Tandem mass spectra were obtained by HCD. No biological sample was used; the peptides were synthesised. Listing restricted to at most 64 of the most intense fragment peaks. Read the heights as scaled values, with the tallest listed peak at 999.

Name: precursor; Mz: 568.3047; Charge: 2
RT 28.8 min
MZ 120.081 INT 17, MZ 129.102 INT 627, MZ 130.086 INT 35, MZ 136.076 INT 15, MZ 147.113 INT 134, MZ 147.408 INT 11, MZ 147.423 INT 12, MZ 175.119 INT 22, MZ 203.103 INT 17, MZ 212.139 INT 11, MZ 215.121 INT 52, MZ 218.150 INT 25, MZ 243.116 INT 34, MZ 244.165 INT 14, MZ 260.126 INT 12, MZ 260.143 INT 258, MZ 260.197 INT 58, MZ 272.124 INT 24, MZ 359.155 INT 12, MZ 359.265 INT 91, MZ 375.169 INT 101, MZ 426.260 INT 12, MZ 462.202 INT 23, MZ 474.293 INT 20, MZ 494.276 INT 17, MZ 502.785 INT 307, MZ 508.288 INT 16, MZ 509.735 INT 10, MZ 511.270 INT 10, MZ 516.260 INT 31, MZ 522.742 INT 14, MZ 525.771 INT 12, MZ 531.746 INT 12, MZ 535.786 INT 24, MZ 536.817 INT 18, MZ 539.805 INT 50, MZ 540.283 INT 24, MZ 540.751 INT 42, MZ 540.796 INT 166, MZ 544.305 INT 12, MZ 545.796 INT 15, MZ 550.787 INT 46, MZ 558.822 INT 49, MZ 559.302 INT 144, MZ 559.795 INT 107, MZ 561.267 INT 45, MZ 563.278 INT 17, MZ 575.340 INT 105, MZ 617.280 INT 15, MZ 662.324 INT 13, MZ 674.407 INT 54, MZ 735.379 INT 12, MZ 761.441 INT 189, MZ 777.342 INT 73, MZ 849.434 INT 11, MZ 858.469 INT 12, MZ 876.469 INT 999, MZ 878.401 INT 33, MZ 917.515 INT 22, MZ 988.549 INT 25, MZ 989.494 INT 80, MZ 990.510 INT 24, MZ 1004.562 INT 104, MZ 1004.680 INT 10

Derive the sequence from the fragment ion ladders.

The uncharged mass of the precursor at m/z 568.3047 (2+) is 1134.595 Da.

Reading from the C-terminal end, the y series starts at water plus a proton (19.018):
y1 147.113: +128.095 = K
y2 260.197: +113.084 = L/I
y3 359.265: +99.068 = V
y4 474.293: +115.028 = D
y5 575.340: +101.047 = T
y6 674.407: +99.067 = V
y7 761.441: +87.034 = S
y8 876.469: +115.028 = D
y9 1004.562: +128.093 = K
MH+ - last y ion: 131.04 = M

The b ladder begins at 1.007 (a proton) and is read from the N-terminus:
b2 260.143: +259.136 = a gap that fits K + M (order open)
b3 375.169: +115.026 = D
b4 462.202: +87.033 = S
b5 561.267: +99.065 = V
b6 662.324: +101.057 = T
b7 777.342: +115.018 = D
b9 989.494: +212.152 = a gap that fits L/I + V (order open)
What remains between the final b ion and the whole peptide (MH+, less water)? 128.10 = K

MKDSVTDVLK, calculated mass 1134.595 Da, is the peptide that was matched. Note that the steps do not separate L from I.

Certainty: almost certain
Matched peaks:
- y1-H2O, 129.102
- y1-NH3, 130.086
- y1, 147.113
- b2-NH3, 243.116
- b2, 260.143
- y2, 260.197
- y3, 359.265
- b3, 375.169
- b4, 462.202
- y4, 474.293
- y9-NH3++, 494.276
- y9++, 502.785
- precursor-H2O++, 559.302
- precursor-NH3++, 559.795
- b5, 561.267
- y5, 575.340
- b6, 662.324
- y6, 674.407
- y7, 761.441
- b7, 777.342
- y8, 876.469
- b9, 989.494
- y9, 1004.562